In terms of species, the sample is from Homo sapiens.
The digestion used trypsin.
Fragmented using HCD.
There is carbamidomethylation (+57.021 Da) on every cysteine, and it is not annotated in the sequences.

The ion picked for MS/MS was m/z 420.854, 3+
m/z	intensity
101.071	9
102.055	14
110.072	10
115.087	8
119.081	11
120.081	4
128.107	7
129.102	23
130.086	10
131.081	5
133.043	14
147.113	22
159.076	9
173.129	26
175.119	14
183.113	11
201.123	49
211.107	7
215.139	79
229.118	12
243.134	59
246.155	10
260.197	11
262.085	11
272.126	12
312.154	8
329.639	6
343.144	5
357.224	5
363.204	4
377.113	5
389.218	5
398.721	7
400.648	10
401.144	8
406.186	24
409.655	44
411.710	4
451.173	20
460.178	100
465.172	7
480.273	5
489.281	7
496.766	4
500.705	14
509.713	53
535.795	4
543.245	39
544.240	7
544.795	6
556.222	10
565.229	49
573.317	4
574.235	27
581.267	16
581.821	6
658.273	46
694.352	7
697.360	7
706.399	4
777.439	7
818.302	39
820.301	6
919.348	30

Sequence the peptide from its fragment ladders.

The neutral mass is 1259.540 Da for the 3+ precursor at m/z 420.854.

y series, C-terminal residue first, counted from water plus a proton (19.018):
y1 175.119: +156.101 = R
y2 246.155: +71.036 = A
y3 406.186: +160.031 = C(+57.02)
y4 543.245: +137.059 = H
y5 658.273: +115.028 = possibly D
y6 818.302: +160.029 = C(+57.02)
y7 919.348: +101.046 = T
Remainder from the last y ion to MH+: 341.20 = an unresolved gap

These singly charged ions give only part of the sequence: [gap 341.20]TC[gap 115.028]HCAR.

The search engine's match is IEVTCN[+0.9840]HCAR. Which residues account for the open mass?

Gap 341.20 -> IEV (341.195)
Gap 115.028 -> N[+0.9840] (115.027)
Total: 1259.539 Da calculated, 1259.540 Da from the precursor.

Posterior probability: 0.99
Peaks accounted for: 102.055 -> immonium E; 110.072 -> immonium H; 133.043 -> immonium C(cam); 173.129 -> int. VT-CO; 175.119 -> y1; 183.113 -> int. VT-H2O; 201.123 -> int. VT; 211.107 -> int. EV-H2O; 215.139 -> a2; 229.118 -> int. EV; 243.134 -> b2; 246.155 -> y2; 262.085 -> int. TC; 272.126 -> y4 2+; 329.639 -> y5 2+; 377.113 -> int. TCN[+0.9840]; 401.144 -> y6-NH3 2+; 406.186 -> y3; 409.655 -> y6 2+; 451.173 -> y7-H2O 2+; 460.178 -> y7 2+; 500.705 -> y8-H2O 2+; 509.713 -> y8 2+; 543.245 -> y4; 565.229 -> y9-H2O 2+; 574.235 -> y9 2+; 658.273 -> y5; 818.302 -> y6; 919.348 -> y7